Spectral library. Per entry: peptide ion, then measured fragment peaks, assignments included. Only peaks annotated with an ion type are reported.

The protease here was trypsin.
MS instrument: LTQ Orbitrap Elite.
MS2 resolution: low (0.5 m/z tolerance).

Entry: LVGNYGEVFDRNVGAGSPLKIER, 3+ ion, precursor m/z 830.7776
peak(545.38, 33) <y4>
peak(547.52, 14) <b5>
peak(698.86, 57) <y13^2>
peak(755.62, 55) <y6>
peak(760.24, 100) <y21^3>
peak(793.43, 20) <y22^3>
peak(842.55, 19) <y7>
peak(843.63, 12) <y7 M+1>
peak(879.66, 37) <y16^2>
peak(970.67, 15) <y9>
peak(972.43, 45) <y18^2>
peak(1027.73, 78) <y10>
peak(1028.70, 47) <y10 M+1>
P(correct): 0.99

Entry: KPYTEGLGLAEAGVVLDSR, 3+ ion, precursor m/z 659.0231
peak(262.23, 16) <y2>
peak(377.09, 65) <y3>
peak(378.22, 12) <y3 M+1>
peak(490.23, 66) <y4 or b4>
peak(580.49, 53) <b11^2>
peak(589.37, 93) <y5>
peak(590.54, 32) <y5 M+1>
peak(616.08, 100) <b12^2>
peak(650.77, 45) <y13^2>
peak(671.41, 12) <y6-NH3>
peak(688.36, 38) <y6>
peak(693.94, 80) <b14^2>
peak(743.68, 75) <y15^2 or b15^2>
peak(745.43, 63) <y7>
peak(799.92, 46) <b16^2>
peak(816.54, 52) <y8>
peak(817.73, 13) <y8 M+1>
peak(945.53, 16) <y9>
P(correct): 0.99